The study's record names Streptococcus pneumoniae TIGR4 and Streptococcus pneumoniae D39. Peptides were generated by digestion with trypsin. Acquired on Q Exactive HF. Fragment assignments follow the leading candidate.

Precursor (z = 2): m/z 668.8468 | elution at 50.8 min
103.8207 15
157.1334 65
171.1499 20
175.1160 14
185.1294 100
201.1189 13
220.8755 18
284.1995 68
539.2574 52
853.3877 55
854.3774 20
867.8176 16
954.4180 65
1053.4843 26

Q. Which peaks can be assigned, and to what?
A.
- 175.1160: y1 +R
- 539.2574: y4 +NYS
- 853.3877: y8
- 954.4180: y9 +T
- 1053.4843: y10 +V
- 185.1294: b2 +AI
- 284.1995: b3 +V
- 157.1334: a2

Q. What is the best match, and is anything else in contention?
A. AIVVTGAADNYSR 99%

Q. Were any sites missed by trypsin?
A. The peptide contains none.

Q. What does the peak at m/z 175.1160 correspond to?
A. m/z 175.1160 is labelled y1, which refers to the last residue (R), charge 1+.

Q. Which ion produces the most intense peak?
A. The peak at m/z 185.1294 is the ion b2, which here means the first 2 residues (AI), charge 1+.